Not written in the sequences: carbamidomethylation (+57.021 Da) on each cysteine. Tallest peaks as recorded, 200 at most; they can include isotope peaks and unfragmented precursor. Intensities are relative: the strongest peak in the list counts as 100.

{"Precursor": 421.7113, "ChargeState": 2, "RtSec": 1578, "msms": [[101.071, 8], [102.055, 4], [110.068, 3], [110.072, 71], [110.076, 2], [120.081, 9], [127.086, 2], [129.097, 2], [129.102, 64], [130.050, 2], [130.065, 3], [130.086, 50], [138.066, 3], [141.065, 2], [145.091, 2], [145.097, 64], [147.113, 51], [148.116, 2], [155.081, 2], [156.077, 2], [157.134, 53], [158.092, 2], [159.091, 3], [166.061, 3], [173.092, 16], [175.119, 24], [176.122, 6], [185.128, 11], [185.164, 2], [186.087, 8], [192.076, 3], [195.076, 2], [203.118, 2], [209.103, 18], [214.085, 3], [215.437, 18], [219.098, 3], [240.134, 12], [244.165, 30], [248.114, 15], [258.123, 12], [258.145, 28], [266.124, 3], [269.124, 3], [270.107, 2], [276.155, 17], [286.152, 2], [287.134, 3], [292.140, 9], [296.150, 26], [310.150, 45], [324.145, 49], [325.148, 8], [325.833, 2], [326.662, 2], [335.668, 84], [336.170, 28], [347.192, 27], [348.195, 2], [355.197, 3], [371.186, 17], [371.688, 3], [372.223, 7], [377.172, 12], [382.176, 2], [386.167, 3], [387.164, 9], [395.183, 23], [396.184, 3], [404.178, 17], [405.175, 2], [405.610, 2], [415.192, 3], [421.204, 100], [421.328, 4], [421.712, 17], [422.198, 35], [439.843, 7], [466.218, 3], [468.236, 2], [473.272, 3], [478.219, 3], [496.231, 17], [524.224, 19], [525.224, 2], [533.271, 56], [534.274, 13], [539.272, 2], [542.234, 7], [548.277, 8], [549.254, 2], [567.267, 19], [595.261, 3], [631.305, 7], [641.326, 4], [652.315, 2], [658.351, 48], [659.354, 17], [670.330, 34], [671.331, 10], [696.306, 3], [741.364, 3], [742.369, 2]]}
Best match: TAHWAEK
Probability correct: 0.99
Theoretical neutral mass: 841.4083 Da
Share of listed intensity explained: 63%
Cleavages seen: 6 of 6
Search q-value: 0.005
Peptide ends: one end was not made by the enzyme
Residues whose order the peaks leave open: none
Fragment matches:
102.055 imm(E)
110.072 imm(H)
129.102 y1-H2O
130.086 y1-NH3
145.097 a2
147.113 y1
148.116 y1+i
155.081 b2-H2O
159.091 imm(W)
173.092 b2
209.103 internal-AH
258.123 internal-WA
258.145 y2-H2O
276.155 y2
292.140 b3-H2O
296.150 internal-HW-CO
310.150 b3
324.145 internal-HW
325.148 internal-HW+i
326.662 y5-H2O^2
335.668 y5^2
336.170 y5^2+i
347.192 y3
348.195 y3+i
371.186 y6^2
371.688 y6^2+i
387.164 internal-WAE
395.183 internal-AHW
396.184 internal-AHW+i
421.712 p^2
466.218 internal-AHWA
468.236 a4
478.219 b4-H2O
496.231 b4
524.224 internal-HWAE
525.224 internal-HWAE+i
533.271 y4
534.274 y4+i
539.272 a5
549.254 b5-H2O
567.267 b5
652.315 y5-H2O
670.330 y5
671.331 y5+i
696.306 b6
741.364 y6
742.369 y6+i

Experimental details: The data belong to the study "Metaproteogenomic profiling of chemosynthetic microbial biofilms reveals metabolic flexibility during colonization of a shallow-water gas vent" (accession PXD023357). The sample: organism: microbial mat metagenome (Epsilon- and Gammaproteobacteria); material: filamentous microbial biofilm; setting: shallow-water marine gas vent, about 3 m depth; extract: total protein, Laemmli buffer and urea, in-gel trypsin digest; method: label-free nanoLC-MS/MS, C18, Q Exactive HF, data-dependent acquisition. The proteins were cleaved with trypsin.